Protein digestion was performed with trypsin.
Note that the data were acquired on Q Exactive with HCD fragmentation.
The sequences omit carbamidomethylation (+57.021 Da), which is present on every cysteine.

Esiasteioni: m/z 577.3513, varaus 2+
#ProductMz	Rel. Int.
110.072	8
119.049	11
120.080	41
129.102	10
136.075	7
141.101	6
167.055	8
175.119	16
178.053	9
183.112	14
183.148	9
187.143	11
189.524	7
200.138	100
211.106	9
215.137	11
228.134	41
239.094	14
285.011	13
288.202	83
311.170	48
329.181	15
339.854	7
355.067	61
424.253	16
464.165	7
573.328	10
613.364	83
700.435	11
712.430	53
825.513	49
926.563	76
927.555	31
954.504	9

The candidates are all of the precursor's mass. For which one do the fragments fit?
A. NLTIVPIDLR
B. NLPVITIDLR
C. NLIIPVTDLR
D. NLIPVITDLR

A

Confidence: near certain
Fragment assignments:
m/z 175.119: y1
m/z 187.143: LT-CO internal
m/z 200.138: a2
m/z 211.106: b2-NH3
m/z 215.137: LT internal
m/z 228.134: b2
m/z 288.202: y2
m/z 311.170: b3-H2O
m/z 329.181: b3
m/z 424.253: b4-H2O
m/z 613.364: y5
m/z 712.430: y6
m/z 825.513: y7
m/z 926.563: y8